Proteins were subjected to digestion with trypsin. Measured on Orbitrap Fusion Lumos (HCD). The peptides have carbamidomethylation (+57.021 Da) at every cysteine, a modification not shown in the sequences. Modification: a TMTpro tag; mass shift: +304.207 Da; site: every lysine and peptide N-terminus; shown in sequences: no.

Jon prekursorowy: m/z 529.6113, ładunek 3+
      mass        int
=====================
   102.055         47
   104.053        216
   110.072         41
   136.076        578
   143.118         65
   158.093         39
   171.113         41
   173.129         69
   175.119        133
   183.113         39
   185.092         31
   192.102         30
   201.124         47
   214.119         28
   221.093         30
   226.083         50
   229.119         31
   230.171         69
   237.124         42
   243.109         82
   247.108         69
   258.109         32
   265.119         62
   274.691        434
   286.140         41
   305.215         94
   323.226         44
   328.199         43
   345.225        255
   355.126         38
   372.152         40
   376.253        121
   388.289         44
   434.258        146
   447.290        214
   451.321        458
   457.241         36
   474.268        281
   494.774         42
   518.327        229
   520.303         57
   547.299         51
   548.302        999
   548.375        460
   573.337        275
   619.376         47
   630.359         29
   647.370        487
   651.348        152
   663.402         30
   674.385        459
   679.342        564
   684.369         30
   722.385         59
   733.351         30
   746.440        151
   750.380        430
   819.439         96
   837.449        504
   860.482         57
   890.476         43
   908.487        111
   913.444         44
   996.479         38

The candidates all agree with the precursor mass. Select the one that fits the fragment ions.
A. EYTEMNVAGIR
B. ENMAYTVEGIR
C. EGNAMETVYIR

Candidate B. b and y ion matches: 3 for A, 12 for B and 2 for C.

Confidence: firm, 99%
Peak labels:
- 102.055: imm(E)
- 104.053: imm(M)
- 136.076: imm(Y)
- 143.118: int. GI-CO
- 158.093: y(1)-NH3
- 171.113: int. GI
- 173.129: int. TV-CO
- 175.119: y(1)
- 183.113: int. TV-H2O
- 201.124: int. TV
- 229.119: int. VE
- 237.124: int. YT-CO
- 247.108: int. YT-H2O
- 265.119: int. YT
- 286.140: int. VEG
- 305.215: tag ion
- 328.199: y(3)-NH3
- 345.225: y(3)
- 434.258: b(1)
- 457.241: y(4)-NH3
- 474.268: y(4)
- 520.303: a(2)
- 548.302: b(2)
- 573.337: y(5)
- 651.348: a(3)
- 674.385: y(6)
- 679.342: b(3)
- 722.385: a(4)
- 733.351: b(4)-NH3
- 750.380: b(4)
- 819.439: y(7)-H2O
- 837.449: y(7)
- 890.476: y(8)-H2O
- 908.487: y(8)
- 913.444: b(5)
- 996.479: b(6)-H2O
Probably mixed in: AAAEVNQEYGLDPK/4 at m/z 529.04, with b(2) 447.290, y(1) 451.321, b(3) 518.327, y(2) 548.375, b(4) 647.370, y(3) 663.402, b(5) 746.440, b(6) 860.482